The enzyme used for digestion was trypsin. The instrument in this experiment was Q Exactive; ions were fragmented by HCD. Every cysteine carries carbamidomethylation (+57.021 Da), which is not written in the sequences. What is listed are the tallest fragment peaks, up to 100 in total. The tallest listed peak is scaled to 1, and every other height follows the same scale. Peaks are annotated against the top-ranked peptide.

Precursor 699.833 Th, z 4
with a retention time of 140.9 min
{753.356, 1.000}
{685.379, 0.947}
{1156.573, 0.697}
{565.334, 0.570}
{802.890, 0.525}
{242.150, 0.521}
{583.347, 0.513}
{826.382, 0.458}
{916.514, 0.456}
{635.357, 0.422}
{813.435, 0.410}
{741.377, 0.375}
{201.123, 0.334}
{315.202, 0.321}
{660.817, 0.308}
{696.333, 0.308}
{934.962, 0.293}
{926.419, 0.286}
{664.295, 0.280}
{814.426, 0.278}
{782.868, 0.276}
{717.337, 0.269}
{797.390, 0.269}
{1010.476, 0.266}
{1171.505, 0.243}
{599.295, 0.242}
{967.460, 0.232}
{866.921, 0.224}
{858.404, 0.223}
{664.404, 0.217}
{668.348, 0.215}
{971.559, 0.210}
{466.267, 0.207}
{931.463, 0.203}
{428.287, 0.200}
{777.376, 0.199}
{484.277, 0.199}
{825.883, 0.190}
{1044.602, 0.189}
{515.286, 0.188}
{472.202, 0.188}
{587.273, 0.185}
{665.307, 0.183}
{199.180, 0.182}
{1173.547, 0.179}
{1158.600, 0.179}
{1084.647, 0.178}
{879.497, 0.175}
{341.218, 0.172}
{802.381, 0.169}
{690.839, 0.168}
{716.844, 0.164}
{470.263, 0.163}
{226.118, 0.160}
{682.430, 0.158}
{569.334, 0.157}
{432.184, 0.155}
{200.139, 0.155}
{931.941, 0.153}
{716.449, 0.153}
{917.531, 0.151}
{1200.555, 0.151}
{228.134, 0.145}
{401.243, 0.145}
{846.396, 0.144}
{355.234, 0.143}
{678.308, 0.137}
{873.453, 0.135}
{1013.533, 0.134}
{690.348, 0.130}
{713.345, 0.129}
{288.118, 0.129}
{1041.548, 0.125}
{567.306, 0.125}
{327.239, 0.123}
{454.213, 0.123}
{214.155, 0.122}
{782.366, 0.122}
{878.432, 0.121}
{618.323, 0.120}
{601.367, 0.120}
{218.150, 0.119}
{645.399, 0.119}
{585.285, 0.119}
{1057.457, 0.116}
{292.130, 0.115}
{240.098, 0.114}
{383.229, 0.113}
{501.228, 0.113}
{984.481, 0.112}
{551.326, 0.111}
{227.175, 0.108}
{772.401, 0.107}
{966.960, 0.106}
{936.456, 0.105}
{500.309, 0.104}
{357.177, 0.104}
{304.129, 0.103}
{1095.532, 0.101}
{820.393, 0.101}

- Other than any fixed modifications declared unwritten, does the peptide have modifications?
  None to report.

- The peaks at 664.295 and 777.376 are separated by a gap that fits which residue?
  It works out to 113.081, which fits leucine or isoleucine (L/I) (residue mass 113.084).

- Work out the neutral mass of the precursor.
  M = (m/z − 1.00728) × 4 = 2795.303 Da.

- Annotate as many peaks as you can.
  m/z 200.14: y2-18
m/z 201.12: b2
m/z 218.15: y2
m/z 288.12: internal SAE
m/z 357.18: internal EQV
m/z 501.23: b5
m/z 515.29: y5
m/z 660.82: y12^2
m/z 664.30: b6
m/z 696.33: y13^2
m/z 741.38: y7
m/z 753.36: y14^2
m/z 777.38: b7
m/z 802.89: y15^2
m/z 846.40: b8-18
m/z 858.40: y16-17^2
m/z 866.92: y16^2
m/z 966.96: y18^2
m/z 967.46: y18^2 isotope
m/z 1010.48: y19^2
m/z 1013.53: y10
m/z 1173.55: y11

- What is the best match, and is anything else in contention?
  VTGDQYISAEQVNAFCGSKPEPEAAK [99%]

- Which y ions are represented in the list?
  y2, y5, y7, y10, y11, y12, y13, y14, y15, y16, y18 and y19.